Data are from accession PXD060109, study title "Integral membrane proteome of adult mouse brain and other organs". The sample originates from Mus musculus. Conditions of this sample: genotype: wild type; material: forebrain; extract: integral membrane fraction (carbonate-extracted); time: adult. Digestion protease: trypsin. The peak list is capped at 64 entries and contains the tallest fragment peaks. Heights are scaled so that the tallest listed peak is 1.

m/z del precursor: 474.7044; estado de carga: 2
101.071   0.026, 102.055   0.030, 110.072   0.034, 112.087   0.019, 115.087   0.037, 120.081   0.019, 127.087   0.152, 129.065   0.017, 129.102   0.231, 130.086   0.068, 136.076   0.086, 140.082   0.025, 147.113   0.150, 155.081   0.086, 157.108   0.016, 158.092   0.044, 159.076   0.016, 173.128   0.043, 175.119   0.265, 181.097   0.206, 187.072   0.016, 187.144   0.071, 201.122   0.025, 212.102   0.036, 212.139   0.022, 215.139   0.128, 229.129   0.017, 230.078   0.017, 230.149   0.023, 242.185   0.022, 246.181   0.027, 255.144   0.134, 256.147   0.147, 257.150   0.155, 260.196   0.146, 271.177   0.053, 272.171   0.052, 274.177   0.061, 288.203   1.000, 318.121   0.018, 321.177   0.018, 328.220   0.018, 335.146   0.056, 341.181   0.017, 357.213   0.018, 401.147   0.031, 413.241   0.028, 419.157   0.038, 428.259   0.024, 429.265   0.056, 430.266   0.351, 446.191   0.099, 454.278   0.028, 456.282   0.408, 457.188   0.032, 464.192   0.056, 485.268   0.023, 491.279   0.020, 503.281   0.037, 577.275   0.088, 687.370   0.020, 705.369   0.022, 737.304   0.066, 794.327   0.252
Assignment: GPGC(cam)LEC(cam)R, probability 0.99
Elemental formula: C36H61N13O13S2
Theoretical neutral mass: 947.3953 Da
Precursor error: -1.1 ppm
Intensity explained: 23%
Bonds covered: 7 of 7
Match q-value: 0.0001
Source protein: IQ motif and SEC7 domain-containing protein 2 (Iqsec2, Q5DU25)
Location: 565-572
Species: Mus musculus
Neutral mass: 947.394 Da
Stretches of unproven order: none
Annotated peaks:
ion	m/z
imm E	102.055
imm R-NH3	112.087
a2+	127.087
b2+	155.081
y1-H2O+	157.108
y1-NH3+	158.092
y1+	175.119
b3+	212.102
y2-NH3+	318.121
y2+	335.146
y7++	446.191
y3+	464.192
y4+	577.275
y5+	737.304
y6+	794.327